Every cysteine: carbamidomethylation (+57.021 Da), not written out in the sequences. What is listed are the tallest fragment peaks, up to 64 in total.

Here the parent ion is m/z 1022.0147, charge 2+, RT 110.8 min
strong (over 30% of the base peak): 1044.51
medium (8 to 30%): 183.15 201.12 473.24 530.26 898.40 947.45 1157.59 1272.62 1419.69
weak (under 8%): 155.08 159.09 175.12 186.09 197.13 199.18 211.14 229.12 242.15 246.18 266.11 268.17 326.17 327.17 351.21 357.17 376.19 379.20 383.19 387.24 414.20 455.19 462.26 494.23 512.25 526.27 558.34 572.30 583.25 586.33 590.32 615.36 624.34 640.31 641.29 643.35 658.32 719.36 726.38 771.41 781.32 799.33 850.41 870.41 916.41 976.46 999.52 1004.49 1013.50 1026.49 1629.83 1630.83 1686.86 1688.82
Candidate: DLQGPLFDLPPMEQSEVK
Confidence: 99%
Chemical formula: C91H143N21O30S
Error: +5.8 ppm
Explained intensity: 73%
Bonds covered: 13 of 17
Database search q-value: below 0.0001
Observed mass: 2042.015 Da
Order not fixed by the main ion series: D1-L2, P5-L6, S15-E16, V17-K18
Peaks accounted for:
y2: 246.18
y4: 462.26
y5: 590.32
y6: 719.36
y7: 850.41
y8: 947.45
y9: 1044.51
y10: 1157.59
y11: 1272.62
y12: 1419.69
y14: 1629.83
y15: 1686.86
b2: 229.12
b3: 357.17
b4: 414.20
b6: 624.34
b7: 771.41
b9: 999.52
y5-H2O: 572.30
y9-H2O: 1026.49
b5-NH3: 494.23
a2: 201.12
prec-NH3^2: 1013.50
internal GP: 155.08
internal PL-CO: 183.15
internal QG: 186.09
internal PL: 211.14
internal LQ: 242.15
internal GPL: 268.17
internal DLP: 326.17
internal LFD: 376.19
internal PPME: 455.19
internal PLFD: 473.24
internal PPMEQ: 583.25
internal PLFDL: 586.33
y14+i: 1630.83

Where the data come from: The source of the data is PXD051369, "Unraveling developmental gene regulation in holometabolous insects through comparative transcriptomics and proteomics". The material is from Bombyx mori. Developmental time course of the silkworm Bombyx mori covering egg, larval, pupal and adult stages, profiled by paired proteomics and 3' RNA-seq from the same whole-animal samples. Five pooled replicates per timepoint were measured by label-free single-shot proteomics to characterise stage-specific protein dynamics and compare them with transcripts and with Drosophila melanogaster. Sample details: material: whole animal; time: pupa, day 3 post-pupation; stage: pupa. Proteolytic enzyme: trypsin. MS instrument: Orbitrap Exploris 480 | fragmentation: HCD.